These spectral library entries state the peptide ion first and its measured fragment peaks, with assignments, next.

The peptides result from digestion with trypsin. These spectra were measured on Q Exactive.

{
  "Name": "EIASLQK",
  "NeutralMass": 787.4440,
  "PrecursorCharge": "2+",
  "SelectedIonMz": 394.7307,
  "peaks": [[101.070, 18.3, "immonium Q"], [102.056, 13.0, "a1"], [116.017, 4.7], [129.066, 45.1], [129.103, 23.5, "y1-H2O"], [131.082, 9.6], [131.119, 6.0], [133.044, 7.3], [136.076, 33.5], [141.066, 6.3], [147.113, 16.3, "y1"], [159.077, 8.3], [170.118, 6.7], [173.129, 14.0], [175.119, 19.0], [197.129, 100.0], [201.124, 8.8], [215.140, 61.1, "a2"], [225.124, 10.9, "b2-H2O"], [239.151, 9.2], [240.134, 10.6], [242.151, 19.3], [254.150, 17.8, "int(IAS-H2O)"], [257.162, 27.2, "y2-H2O"], [258.145, 55.2, "y2-NH3"], [272.162, 5.5, "int(IAS)"], [275.172, 23.0, "y2"], [289.188, 6.1], [353.220, 7.7], [367.244, 7.0], [375.199, 16.5], [388.257, 22.1, "y3"], [458.265, 8.1, "y4-NH3"], [475.290, 35.4, "y4"], [482.273, 26.0], [499.299, 6.1], [528.317, 4.7, "y5-H2O"], [529.305, 5.9, "y5-NH3"], [538.263, 7.2], [546.327, 53.1, "y5"]]
}
P(correct): 99%

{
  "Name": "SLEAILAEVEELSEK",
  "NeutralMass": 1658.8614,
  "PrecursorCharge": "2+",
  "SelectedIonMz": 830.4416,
  "peaks": [[102.056, 6.9, "immonium E"], [104.053, 8.7], [120.081, 42.7], [129.103, 28.0, "y1-H2O"], [130.087, 7.3, "y1-NH3"], [133.639, 6.5], [136.076, 25.9], [147.113, 13.1, "y1"], [157.135, 6.6, "int(AI-CO)"], [173.129, 100.0, "a2"], [185.129, 7.5, "int(AI)"], [193.589, 6.3], [201.087, 29.6, "int(EA)"], [201.124, 93.8, "b2"], [215.139, 9.9, "int(LE-CO)"], [229.118, 7.6, "int(EV)"], [243.135, 6.8, "int(LE)"], [291.965, 7.2], [296.163, 10.0, "int(LEA-H2O)"], [314.170, 8.1, "int(LEA)"], [330.165, 58.8, "b3"], [363.188, 34.0, "y3"], [383.193, 14.3, "b4-H2O"], [401.204, 48.1, "b4"], [443.712, 16.4], [476.271, 10.3, "y4"], [743.157, 10.5], [1033.497, 15.9, "y9"], [1146.589, 24.6, "y10"]]
}
P(correct): 99%

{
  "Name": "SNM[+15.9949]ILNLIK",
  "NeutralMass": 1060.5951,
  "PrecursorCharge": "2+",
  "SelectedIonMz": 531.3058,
  "peaks": [[104.053, 9.9, "immonium M"], [110.072, 23.0], [115.051, 18.7], [120.081, 33.3], [129.102, 100.0, "y1-H2O"], [130.086, 54.2, "y1-NH3"], [133.043, 6.0], [136.076, 21.7], [147.113, 74.3, "y1"], [157.061, 21.9], [169.134, 8.2], [175.119, 12.6], [185.055, 11.2, "b2-NH3"], [199.181, 9.8], [200.139, 14.2], [202.082, 36.7, "b2"], [215.139, 11.8], [217.134, 7.3], [226.118, 6.1], [228.134, 39.1], [233.131, 13.8], [245.128, 12.6], [260.197, 21.5, "y2"], [262.084, 6.1], [268.091, 6.9], [315.176, 6.3], [317.175, 11.8], [341.218, 53.4, "int(ILN)"], [349.116, 15.1, "b3"], [353.181, 20.1], [373.283, 7.6, "y3"], [417.177, 6.0], [443.995, 6.3], [454.301, 6.2, "int(ILNL)"], [463.271, 7.0], [487.324, 9.1, "y4"], [600.403, 37.0, "y5"], [608.301, 16.1], [713.490, 9.3, "y6"], [721.382, 9.7]]
}
P(correct): 99%

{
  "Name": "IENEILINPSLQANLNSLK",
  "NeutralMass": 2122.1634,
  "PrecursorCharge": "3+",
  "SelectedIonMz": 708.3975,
  "peaks": [[102.055, 17.3, "immonium E"], [120.081, 21.5], [129.103, 43.0, "y1-H2O"], [130.086, 19.6, "y1-NH3"], [136.076, 25.2], [147.113, 43.8, "y1"], [157.097, 27.9, "int(PS-CO)"], [167.082, 33.1, "int(PS-H2O)"], [173.129, 18.8], [175.120, 26.5], [185.092, 25.3, "int(PS)"], [195.077, 21.0], [199.181, 45.5, "int(IL-CO)"], [212.104, 19.3, "int(NP)"], [215.140, 68.5, "a2"], [226.082, 22.4, "int(EN-H2O)"], [227.177, 37.8, "int(IL)"], [228.135, 49.1, "int(IN)"], [242.151, 16.4, "int(LQ)"], [243.134, 67.4, "b2"], [244.093, 82.2, "int(EN)"], [280.166, 16.2], [281.125, 16.3], [347.232, 32.3, "y3"], [357.177, 100.0, "b3"], [373.135, 30.3, "int(ENE)"], [461.273, 40.6, "y4"], [470.263, 27.8, "int(NEIL)"], [486.222, 64.6, "b4"], [582.277, 17.2, "b5-NH3"], [599.304, 45.3, "b5"], [688.399, 38.5, "y6"], [712.385, 36.6, "b6"], [759.440, 93.8, "y7"], [870.467, 33.9, "y8-NH3"], [887.503, 35.8, "y8"], [1000.576, 47.4, "y9"], [1087.606, 32.7, "y10"], [1184.667, 16.7, "y11"], [1414.657, 87.8]]
}
P(correct): 99%